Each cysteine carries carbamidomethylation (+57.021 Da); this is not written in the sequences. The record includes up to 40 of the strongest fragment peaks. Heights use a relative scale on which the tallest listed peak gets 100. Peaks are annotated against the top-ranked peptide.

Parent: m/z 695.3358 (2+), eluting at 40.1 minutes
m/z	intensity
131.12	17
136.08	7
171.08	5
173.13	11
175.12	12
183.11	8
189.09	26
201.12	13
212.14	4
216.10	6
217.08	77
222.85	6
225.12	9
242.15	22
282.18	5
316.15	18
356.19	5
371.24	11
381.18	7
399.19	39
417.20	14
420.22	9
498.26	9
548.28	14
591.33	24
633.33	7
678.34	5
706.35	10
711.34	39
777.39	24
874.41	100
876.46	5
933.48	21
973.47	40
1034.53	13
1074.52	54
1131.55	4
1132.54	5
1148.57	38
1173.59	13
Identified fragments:
175.12,y1+ +R
420.22,y4+ +SGT
548.28,y5+ +Q
711.34,y6+ +Y
874.41,y7+ +Y
973.47,y8+ +V
1074.52,y9+ +T
1173.59,y10+ +V
217.08,b2+ +SE
316.15,b3+ +V
417.20,b4+ +T
399.19,b4-H2O+
498.26,b5-H2O+
189.09,a2+
173.13,int VT-CO
183.11,int VT-H2O
201.12,int VT
216.10,int QS
136.08,Imm-Y
Proposed peptide: SEVTVYYQSGTR
Confidence: secure
Next best: n/a
Mods: none
Molecular formula: C60H92N16O22
Monoisotopic mass: 1388.6572 Da
Mass error: -0.1 ppm
Backbone bonds with an ion: 8 of 11
From protein: Nardilysin (NRDC, O43847)
Position in protein: 918-929
Likely also present: LQNTGVADGYPVR [z=2] - b2+ 242.15, b3+ 356.19, y3+ 371.24, y5+ 591.33, y6+ 706.35, y7+ 777.39, y8+ 876.46, y9+ 933.48, y10+ 1034.53, y11+ 1148.57

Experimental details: The analysed material came from Homo sapiens. Method used for fragmentation: HCD.